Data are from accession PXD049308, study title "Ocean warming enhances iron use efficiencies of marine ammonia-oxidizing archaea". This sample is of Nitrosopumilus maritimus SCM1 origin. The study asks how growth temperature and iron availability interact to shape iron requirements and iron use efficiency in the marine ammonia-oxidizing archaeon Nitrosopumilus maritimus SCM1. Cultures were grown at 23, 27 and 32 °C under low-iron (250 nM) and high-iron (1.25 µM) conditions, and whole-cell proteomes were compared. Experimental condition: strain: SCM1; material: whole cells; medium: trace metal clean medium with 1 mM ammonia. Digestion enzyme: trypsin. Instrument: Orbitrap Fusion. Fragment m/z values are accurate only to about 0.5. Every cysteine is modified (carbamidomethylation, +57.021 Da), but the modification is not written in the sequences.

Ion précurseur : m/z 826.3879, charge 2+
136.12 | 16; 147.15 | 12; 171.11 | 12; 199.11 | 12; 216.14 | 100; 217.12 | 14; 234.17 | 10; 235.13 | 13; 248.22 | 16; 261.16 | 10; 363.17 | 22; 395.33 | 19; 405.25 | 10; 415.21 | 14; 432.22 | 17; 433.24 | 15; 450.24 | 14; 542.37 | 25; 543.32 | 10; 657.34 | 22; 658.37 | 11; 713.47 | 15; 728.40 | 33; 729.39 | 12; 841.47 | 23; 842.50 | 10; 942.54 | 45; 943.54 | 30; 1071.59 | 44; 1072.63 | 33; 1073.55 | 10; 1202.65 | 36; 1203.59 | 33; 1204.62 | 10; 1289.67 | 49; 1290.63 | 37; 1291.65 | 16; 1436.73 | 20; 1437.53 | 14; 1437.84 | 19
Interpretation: TNFSMETLADFFTK (high)
Molecular formula: C75H110N16O24S; Mass error: +0.8 ppm; Share of listed intensity explained: 78%; Residues the ladder does not order: T1-N2
Peak labels:
  147.15 y1
  199.11 b2-NH3
  216.14 b2
  248.22 y2
  363.17 b3
  395.33 y3
  432.22 b4-H2O
  450.24 b4
  542.37 y4
  543.32 y4+i
  657.34 y5
  658.37 y5+i
  728.40 y6
  729.39 y6+i
  841.47 y7
  842.50 y7+i
  942.54 y8
  943.54 y8+i
  1071.59 y9
  1072.63 y9+i
  1202.65 y10
  1203.59 y10+i
  1289.67 y11
  1290.63 y11+i
  1436.73 y12